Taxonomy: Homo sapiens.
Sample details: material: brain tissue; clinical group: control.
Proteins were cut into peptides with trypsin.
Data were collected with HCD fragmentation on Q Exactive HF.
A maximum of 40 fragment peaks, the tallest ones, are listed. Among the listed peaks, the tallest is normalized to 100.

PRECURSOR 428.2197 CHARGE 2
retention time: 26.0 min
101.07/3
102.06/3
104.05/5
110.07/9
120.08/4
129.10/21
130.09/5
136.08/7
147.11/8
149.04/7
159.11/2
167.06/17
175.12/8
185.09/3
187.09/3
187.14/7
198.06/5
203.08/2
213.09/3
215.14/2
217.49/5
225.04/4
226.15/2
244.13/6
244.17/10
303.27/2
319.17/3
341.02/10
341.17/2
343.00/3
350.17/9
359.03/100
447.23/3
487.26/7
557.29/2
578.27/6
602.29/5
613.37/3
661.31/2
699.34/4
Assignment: GVPDSPQR
Confidence: firm, 98%
Close rivals: none
Modifications: none
Matched intensity: 19%
Backbone bonds with an ion: 4 of 7
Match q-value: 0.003
Source protein: Glutamate decarboxylase 1 (GAD1, Q99259)
Protein's organism: Homo sapiens
Observed mass: 854.425 Da
Peak identities: 101.07 immonium Q | 129.10 a(2) | 175.12 y(1) | 226.15 a(3) | 341.17 y(6)-H2O²⁺ | 350.17 y(6)²⁺ | 487.26 y(4) | 602.29 y(5) | 699.34 y(6)